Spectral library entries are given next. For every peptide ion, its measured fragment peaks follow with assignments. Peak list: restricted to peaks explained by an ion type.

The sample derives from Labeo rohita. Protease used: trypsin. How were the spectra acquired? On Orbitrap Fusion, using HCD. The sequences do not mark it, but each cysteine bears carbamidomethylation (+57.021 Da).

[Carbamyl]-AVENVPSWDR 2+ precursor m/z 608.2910
<peaks>
(102.054 5) imm E,
(115.049 8) b1,
(159.090 6) imm W,
(175.117 27) y1,
(186.122 13) a2,
(214.117 26) b2,
(315.164 3) a3,
(330.657 4) y5++,
(343.159 31) b3,
(440.212 6) internal ENVP,
(457.200 7) b4,
(459.196 3) y3-NH3,
(556.268 6) b5,
(660.304 100) y5,
(856.382 4) y7-NH3,
(873.411 28) y7,
(984.436 3) y8-H2O,
(985.434 9) y8-NH3,
(1002.456 18) y8
</peaks>
P(correct): 85%

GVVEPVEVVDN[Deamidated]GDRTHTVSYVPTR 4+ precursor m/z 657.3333
<peaks>
(102.054 8) imm E,
(110.070 10) imm H,
(129.101 100) a2,
(136.074 42) imm Y,
(157.096 36) b2,
(175.117 25) y1,
(228.133 9) y4-NH3++,
(256.163 41) b3,
(326.170 36) internal VEP,
(373.218 15) y3,
(385.206 9) b4,
(425.236 27) internal VVEP,
(639.333 10) internal PVEVVD,
(707.374 10) y12-H2O++,
(722.375 29) y6,
(744.876 30) y13++,
(748.036 42) y20+++,
(802.391 48) y14++,
(821.450 10) y7,
(859.901 48) y15++,
(860.400 59) y15++ M+1,
(909.438 73) y16++,
(922.486 16) y8,
(958.967 40) y17++,
(1014.974 11) y18-NH3++,
(1023.486 82) y18++,
(1073.025 16) y19++,
(1121.537 10) y20++
</peaks>
P(correct): 98%